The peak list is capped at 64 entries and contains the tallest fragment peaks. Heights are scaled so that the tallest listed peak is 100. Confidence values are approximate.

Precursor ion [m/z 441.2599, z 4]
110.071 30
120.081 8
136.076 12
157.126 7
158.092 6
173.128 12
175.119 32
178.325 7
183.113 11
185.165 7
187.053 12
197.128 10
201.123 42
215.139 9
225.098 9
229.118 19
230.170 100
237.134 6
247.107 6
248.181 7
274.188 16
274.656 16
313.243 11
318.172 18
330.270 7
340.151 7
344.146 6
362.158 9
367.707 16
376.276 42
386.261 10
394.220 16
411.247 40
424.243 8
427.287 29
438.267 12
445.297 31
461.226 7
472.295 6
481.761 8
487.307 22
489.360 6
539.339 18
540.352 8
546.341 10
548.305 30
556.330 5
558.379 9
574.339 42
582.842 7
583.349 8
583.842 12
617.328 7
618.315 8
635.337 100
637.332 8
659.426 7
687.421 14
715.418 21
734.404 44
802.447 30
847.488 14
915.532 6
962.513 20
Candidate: LSK(+229.16)ELDLVSHHVR
Assignment confidence: 0.99
Mods: a TMT 6/10/11-plex tag on K3
Theoretical neutral mass: 1761.0100 Da
Species: Homo sapiens
Explained peaks:
110.071 30 immonium H
120.081 8 n/a
136.076 12 n/a
157.126 7 n/a
158.092 6 y1-NH3+
173.128 12 a2+
175.119 32 y1+
178.325 7 n/a
183.113 11 b2-H2O+
185.165 7 n/a
187.053 12 n/a
197.128 10 n/a
201.123 42 b2+
215.139 9 n/a
225.098 9 internal-SH
229.118 19 internal-LD
230.170 100 whole tag
237.134 6 internal-HV
247.107 6 n/a
248.181 7 n/a
274.188 16 y2+
274.656 16 y4++
313.243 11 n/a
318.172 18 y5++
330.270 7 n/a
340.151 7 n/a
344.146 6 internal-SHH-H2O
362.158 9 internal-SHH
367.707 16 y6++
376.276 42 n/a
386.261 10 n/a
394.220 16 y3-NH3+
411.247 40 y3+
424.243 8 y7++
427.287 29 internal-SK(+229.16)-H2O
438.267 12 n/a
445.297 31 internal-SK(+229.16)
461.226 7 internal-VSHH
472.295 6 n/a
481.761 8 y8++
487.307 22 internal-K(+229.16)E
489.360 6 n/a
539.339 18 n/a
540.352 8 n/a
546.341 10 n/a
548.305 30 y4+
556.330 5 internal-SK(+229.16)E-H2O
558.379 9 b3+
574.339 42 internal-SK(+229.16)E
582.842 7 n/a
583.349 8 n/a
583.842 12 n/a
617.328 7 y5-H2O+
618.315 8 y5-NH3+
635.337 100 y5+
637.332 8 n/a
659.426 7 a4+
687.421 14 b4+
715.418 21 internal-K(+229.16)ELD
734.404 44 y6+
802.447 30 n/a
847.488 14 y7+
915.532 6 b6+
962.513 20 y8+

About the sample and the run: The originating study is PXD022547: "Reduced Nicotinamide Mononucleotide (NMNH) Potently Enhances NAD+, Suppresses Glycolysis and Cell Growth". Taxon: Homo sapiens. The digesting enzyme was trypsin. Mass spectrometer: Orbitrap Fusion Lumos. Fragmentation method: HCD.